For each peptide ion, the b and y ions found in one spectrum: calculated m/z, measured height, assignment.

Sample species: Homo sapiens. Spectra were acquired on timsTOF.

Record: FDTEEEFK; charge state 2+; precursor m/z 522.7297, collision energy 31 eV
> 897.3836	86% = y7
> 782.3567	100% = y6
> 681.3090	35% = y5
> 552.2664	40% = y4
> 493.1929	25% = b4
> 423.2238	41% = y3
> 364.1503	25% = b3
> 294.1812	63% = y2
> 263.1026	20% = b2

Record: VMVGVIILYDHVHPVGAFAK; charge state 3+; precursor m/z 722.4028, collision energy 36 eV
> 1453.7587	27% = y13
> 1177.6113	14% = y11
> 1062.5844	7% = y10
> 1033.5664	49% = y19^2
> 968.0462	41% = y18^2
> 925.5254	5% = y9
> 918.5120	46% = y17^2
> 840.4670	62% = y15^2
> 826.4570	94% = y8
> 783.9250	100% = y14^2
> 727.3830	45% = y13^2
> 689.3981	31% = y7
> 670.8409	47% = y12^2
> 599.3585	27% = b6
> 592.3453	52% = y6
> 589.3093	44% = y11^2
> 493.2769	51% = y5
> 486.2745	58% = b5
> 387.2061	26% = b4
> 231.1162	62% = b2

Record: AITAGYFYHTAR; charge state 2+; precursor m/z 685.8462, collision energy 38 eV
> 1186.5640	62% = y10
> 1085.5164	75% = y9
> 1014.4792	50% = y8
> 957.4577	22% = y7
> 794.3944	100% = y6
> 647.3260	46% = y5
> 484.2627	58% = y4
> 357.2133	51% = b4
> 347.2037	89% = y3

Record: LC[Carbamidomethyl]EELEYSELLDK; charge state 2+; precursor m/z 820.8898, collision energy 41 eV
> 1367.6577	54% = y11
> 1266.5558	55% = b10
> 1238.6151	10% = y10
> 1109.5725	71% = y9
> 996.4884	51% = y8
> 937.3972	54% = b7
> 867.4458	55% = y7
> 774.3339	66% = b6
> 704.3825	92% = y6
> 645.2913	100% = b5
> 617.3505	100% = y5
> 532.2072	64% = b4
> 488.3079	46% = y4
> 403.1646	67% = b3
> 375.2238	93% = y3
> 274.1220	91% = b2

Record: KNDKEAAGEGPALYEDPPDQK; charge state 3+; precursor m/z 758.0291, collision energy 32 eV
> 1281.6433	35% = b13
> 1175.5579	23% = y10
> 1104.5208	7% = y9
> 1072.4926	58% = y20^2
> 1000.4694	49% = b10
> 991.4367	52% = y8
> 943.4479	13% = b9
> 941.9445	34% = b18^2
> 844.8917	50% = b16^2
> 829.3889	54% = y16^2
> 828.3734	40% = y7
> 814.4053	17% = b8
> 787.3783	49% = b15^2
> 758.3517	68% = y14^2
> 722.8570	60% = b14^2
> 699.3308	28% = y6
> 665.3197	41% = y12^2
> 641.3253	51% = b13^2
> 636.8090	67% = y11^2
> 584.7833	52% = b12^2
> 584.3038	63% = y5
> 552.7640	44% = y9^2
> 549.2647	100% = b11^2
> 500.7383	79% = b10^2
> 496.2220	60% = y8^2
> 487.2511	34% = y4
> 472.2276	60% = b9^2